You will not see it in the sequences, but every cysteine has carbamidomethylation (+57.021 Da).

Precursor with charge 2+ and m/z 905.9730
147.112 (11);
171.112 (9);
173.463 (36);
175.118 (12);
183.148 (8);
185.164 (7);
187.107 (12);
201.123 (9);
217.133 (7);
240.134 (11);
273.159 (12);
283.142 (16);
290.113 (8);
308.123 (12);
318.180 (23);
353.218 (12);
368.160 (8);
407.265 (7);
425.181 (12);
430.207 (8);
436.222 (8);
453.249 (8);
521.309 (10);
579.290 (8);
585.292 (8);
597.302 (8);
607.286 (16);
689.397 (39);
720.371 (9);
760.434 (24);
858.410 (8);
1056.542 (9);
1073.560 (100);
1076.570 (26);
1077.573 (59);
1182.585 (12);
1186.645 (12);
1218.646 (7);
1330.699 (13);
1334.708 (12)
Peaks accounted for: [(147.11, "y1"), (407.27, "y3"), (521.31, "y4"), (689.40, "y6"), (760.43, "y7"), (1073.56, "y10"), (1186.65, "y11"), (1330.70, "y13"), (171.11, "b2"), (318.18, "b3"), (1056.54, "y10-NH3"), (607.29, "b6-H2O"), (720.37, "b7-H2O"), (201.12, "int SL"), (240.13, "int APA"), (283.14, "int PAN"), (290.11, "int YGS-H2O"), (308.12, "int YGS"), (368.16, "int GFY"), (425.18, "int GFYG"), (430.21, "int PANF")]
Leading candidate: IGFYGSLPTDAPANFLK
How sure: firm
Modified residues: none | Chemical formula: C86H127N19O24 | Monoisotopic mass: 1809.9301 Da | Error: +0.7 ppm | Neutral mass: 1809.931 Da | Residues whose order the peaks leave open: I1-G2, G5-S6, P8-D10, P12-A13, F15-L16

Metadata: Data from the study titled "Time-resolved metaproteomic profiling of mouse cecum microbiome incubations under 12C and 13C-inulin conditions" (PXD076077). Digestion of the proteins employed trypsin. Note that the data were acquired on Orbitrap Fusion with HCD fragmentation.